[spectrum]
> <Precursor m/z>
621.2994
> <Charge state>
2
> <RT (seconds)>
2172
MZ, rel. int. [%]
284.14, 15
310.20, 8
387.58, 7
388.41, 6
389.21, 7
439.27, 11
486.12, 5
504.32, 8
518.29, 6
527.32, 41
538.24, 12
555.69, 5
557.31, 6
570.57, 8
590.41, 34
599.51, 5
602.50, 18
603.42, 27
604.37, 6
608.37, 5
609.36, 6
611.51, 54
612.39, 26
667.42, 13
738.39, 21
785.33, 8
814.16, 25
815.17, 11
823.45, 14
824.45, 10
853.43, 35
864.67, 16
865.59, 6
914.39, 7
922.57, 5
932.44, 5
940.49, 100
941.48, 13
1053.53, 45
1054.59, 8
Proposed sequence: TSISDAEVEYK (almost certain)
Modified residues: none; Chemical formula: C53H84N12O22; Theoretical neutral mass: 1240.5823 Da; Matched intensity: 57%; Bonds covered: 8 of 10; From protein: Valine--tRNA ligase (valS, A0A1M5ZU27); Position in protein: 184-194; Taxon: Butyrivibrio fibrisolvens; Observed mass: 1240.584 Da; Residues the ladder does not order: T1-S2, Y10-K11
Matched peaks: y8 (940.49) | y9 (1053.53) | y9^2 (527.32) | y7 (853.43) | y6 (738.39) | b3-18 (284.14) | y5 (667.42) | y8+i (941.48) | y4 (538.24) | y3 (439.27) | y9+i (1054.59) | b8-18 (785.33) | b5 (504.32) | y2 (310.20) | b4 (389.21) | b9-18 (914.39) | y9-18^2 (518.29) | b6-18 (557.31) | b5-18 (486.12) | y8-18 (922.57) | b9 (932.44)

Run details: The sample: medium: YCFA medium. Protein digestion was performed with trypsin. Fragmentation method: CID. Fragment masses are of low resolution, good to about 0.5 m/z.